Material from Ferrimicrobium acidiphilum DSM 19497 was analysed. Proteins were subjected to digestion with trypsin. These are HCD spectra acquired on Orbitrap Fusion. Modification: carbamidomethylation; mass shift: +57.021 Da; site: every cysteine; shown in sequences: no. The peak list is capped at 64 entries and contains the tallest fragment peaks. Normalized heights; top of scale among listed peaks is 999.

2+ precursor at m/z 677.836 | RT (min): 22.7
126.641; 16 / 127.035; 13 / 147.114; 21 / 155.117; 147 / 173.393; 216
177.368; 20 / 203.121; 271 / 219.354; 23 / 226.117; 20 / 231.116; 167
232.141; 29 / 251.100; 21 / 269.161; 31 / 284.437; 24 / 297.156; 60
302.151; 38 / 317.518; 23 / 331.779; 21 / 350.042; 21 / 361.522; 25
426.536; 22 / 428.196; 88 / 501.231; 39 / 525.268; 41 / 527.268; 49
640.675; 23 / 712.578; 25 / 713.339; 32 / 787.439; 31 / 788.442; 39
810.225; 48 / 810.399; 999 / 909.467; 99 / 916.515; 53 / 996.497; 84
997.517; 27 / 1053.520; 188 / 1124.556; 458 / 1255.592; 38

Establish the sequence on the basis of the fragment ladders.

Precursor m/z = 677.836, charge = 2+, neutral mass = 1353.657 Da.

Beginning at water plus a proton (19.018), read the y ions from the C-terminus:
y1 147.114: +128.096 = K
y(n) 525.268: +378.154 = a gap that this step does not resolve
y(n) 713.339: +188.071 = possibly G + M, or S + T (order not shown)
y(n) 810.399: +97.060 = P
y(n) 909.467: +99.068 = V
y(n) 996.497: +87.030 = S
y(n) 1053.520: +57.023 = G
y(n) 1124.556: +71.036 = A
y(n) 1255.592: +131.036 = M
How far from the last y ion to MH+? 99.07 = V

From the N-terminus, the b series, with one proton (1.007) as its origin:
b2 231.116: +230.109 = possibly E + T, or M + V (order not shown)
b3 302.151: +71.035 = A

These steps get as far as VMAGSVP[188.071 Da][378.154 Da]K, leaving the gaps open.

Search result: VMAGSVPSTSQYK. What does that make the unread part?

The gap of 188.071 is ST, calculated 188.080.
The gap of 378.154 is SQY, calculated 378.154.
Calculated mass 1353.660 Da; observed 1353.657 Da.

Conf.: 99%
Fragment matches: 810.399 (y(7)), 1124.556 (y(11)), 203.121 (a(2)), 1053.520 (y(10)), 231.116 (b(2)), 909.467 (y(8)), 428.196 (b(5)-H2O), 996.497 (y(9)), 527.268 (y(10)++), 525.268 (y(4)), 501.231 (internal-PSTSQ), 302.151 (b(3)), 1255.592 (y(12)), 713.339 (y(6)), 147.114 (y(1))